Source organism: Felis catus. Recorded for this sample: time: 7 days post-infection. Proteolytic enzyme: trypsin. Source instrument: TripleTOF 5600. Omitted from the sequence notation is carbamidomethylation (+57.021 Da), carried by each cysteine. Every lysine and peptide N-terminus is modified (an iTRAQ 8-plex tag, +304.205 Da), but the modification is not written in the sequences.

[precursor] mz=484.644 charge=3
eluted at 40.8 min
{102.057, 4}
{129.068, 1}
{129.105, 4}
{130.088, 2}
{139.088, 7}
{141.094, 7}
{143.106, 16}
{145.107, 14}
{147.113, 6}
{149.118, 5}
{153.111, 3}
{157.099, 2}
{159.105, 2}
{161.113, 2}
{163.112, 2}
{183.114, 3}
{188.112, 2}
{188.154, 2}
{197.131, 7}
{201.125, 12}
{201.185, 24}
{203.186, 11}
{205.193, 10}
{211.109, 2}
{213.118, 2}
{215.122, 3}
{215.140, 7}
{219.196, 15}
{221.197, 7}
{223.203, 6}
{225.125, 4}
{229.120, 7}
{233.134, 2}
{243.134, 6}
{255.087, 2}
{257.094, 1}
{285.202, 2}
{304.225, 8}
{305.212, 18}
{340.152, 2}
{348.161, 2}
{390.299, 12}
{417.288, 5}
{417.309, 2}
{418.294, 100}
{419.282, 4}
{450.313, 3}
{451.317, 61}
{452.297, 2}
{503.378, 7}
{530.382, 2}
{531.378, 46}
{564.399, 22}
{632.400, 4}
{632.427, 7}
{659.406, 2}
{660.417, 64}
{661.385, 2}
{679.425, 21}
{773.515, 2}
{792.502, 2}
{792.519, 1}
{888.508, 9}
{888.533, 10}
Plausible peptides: {"LLEIDLK": "99%"}
Formula: C53[13C]14H118N14[15N]2O18
Intensity explained: 61%
Bonds covered: 6 of 6
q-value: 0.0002
Neutral mass: 1450.910 Da
Residues the ladder does not order: none
Peaks accounted for: internal-LE-28 215.140; internal-LE 243.134; whole tag 305.212; a(1) 390.299; b(1) 418.294; y(1) 451.317; a(2) 503.378; b(2) 531.378; y(2) 564.399; a(3) 632.427; b(3) 660.417; y(3) 679.425; b(4) 773.515; y(4) 792.519; b(5) 888.533